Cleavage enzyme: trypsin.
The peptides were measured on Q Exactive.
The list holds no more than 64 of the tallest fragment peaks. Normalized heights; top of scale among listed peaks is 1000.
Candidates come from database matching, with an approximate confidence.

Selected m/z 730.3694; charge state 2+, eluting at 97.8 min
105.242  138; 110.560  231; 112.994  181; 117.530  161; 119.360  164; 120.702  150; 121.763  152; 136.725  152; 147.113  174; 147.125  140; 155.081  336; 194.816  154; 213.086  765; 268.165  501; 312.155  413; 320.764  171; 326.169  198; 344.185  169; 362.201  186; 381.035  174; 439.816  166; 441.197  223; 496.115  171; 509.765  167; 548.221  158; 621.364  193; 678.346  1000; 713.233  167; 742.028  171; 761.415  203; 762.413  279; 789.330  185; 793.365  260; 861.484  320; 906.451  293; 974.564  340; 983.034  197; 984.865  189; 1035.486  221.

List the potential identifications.
IPDVEIDPEGTFK
Reliability: secure, 99%

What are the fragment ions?
147.11 = y1 +K; 678.35 = y6; 793.37 = y7 +D; 906.45 = y8 +I; 1035.49 = y9 +E; 326.17 = b3 +IPD; 312.16 = int(PDV); 441.20 = int(PDVE)

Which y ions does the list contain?
y1, y6, y7, y8 and y9.

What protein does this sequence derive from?
14 kDa phosphohistidine phosphatase (si:dkey-51e6.1, A0A671VGF9), residues 33 to 45.

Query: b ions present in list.
b3.

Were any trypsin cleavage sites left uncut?
No site was missed.